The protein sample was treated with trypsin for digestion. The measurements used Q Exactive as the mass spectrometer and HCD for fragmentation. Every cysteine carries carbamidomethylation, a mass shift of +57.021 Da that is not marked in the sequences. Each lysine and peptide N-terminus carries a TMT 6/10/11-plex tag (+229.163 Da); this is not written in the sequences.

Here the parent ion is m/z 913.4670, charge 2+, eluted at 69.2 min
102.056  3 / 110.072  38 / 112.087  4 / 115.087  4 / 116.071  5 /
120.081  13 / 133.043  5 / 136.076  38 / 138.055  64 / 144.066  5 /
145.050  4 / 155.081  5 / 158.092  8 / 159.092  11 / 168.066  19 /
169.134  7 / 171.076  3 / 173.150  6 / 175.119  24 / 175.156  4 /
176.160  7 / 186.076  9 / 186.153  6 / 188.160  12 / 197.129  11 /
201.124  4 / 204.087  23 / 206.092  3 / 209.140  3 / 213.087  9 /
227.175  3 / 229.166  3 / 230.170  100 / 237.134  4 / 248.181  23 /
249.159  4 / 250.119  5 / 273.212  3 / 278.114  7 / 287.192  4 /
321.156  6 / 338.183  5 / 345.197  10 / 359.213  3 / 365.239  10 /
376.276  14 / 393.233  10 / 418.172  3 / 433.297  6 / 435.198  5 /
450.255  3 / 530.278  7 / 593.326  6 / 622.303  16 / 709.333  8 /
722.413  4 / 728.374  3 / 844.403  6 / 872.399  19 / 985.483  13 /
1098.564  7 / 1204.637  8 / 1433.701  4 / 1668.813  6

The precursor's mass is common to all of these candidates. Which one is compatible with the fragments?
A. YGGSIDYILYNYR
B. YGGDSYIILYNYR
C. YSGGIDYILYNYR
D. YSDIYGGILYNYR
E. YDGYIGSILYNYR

Choose B, YGGDSYIILYNYR.

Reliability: confident, 99%
What each peak is: Imm-R-NH3 (112.087), Imm-Y (136.076), y1-NH3 (158.092), y1 (175.119), intact tag (230.170), y2-NH3 (321.156), y2 (338.183), a1 (365.239), b1 (393.233), y3-NH3 (435.198), b2 (450.255), b4 (622.303), b5 (709.333), y5 (728.374), a6 (844.403), b6 (872.399), b7 (985.483), b8 (1098.564), y9 (1204.637), y12 (1433.701)